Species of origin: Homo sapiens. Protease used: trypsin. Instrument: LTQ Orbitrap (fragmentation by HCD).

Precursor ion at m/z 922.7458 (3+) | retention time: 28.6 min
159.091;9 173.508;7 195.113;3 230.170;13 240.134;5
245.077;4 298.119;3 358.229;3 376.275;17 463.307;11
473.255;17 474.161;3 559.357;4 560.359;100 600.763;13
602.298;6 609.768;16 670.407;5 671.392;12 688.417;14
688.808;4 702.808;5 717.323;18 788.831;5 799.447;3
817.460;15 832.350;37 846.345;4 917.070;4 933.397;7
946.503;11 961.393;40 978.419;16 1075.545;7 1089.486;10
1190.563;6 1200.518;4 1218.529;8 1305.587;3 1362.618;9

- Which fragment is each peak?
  {"y1 +K(tmt)": 376.275, "y2 +S": 463.307, "y3 +P": 560.359, "y4 +Q": 688.417, "y5 +E": 817.460, "y6 +E": 946.503, "y7 +E": 1075.545, "y8 +D": 1190.563, "y9 +D": 1305.587, "y10 +G": 1362.618, "b8": 1089.486, "b9 +E": 1218.529, "b9^2": 609.768, "b10^2 +W": 702.808, "b12^2 +GD": 788.831, "b13^2 +D": 846.345, "y4-H2O": 670.407, "y4-NH3": 671.392, "y5-H2O": 799.447, "b9-H2O": 1200.518, "b9-H2O^2": 600.763, "p-NH3^3": 917.070, "int DE": 245.077, "int WGDD": 474.161, "Imm-W": 159.091, "whole tag": 230.170}

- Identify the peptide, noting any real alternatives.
  GADEDDEK(tmt)EWGDDEEEQPSK(tmt), near certain, 99%

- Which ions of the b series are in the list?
  b8, b9, b10, b12 and b13.

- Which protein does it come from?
  Spliceosome associated factor 3, U4/U6 recycling protein (SART3, Q15020), residues 624 to 643.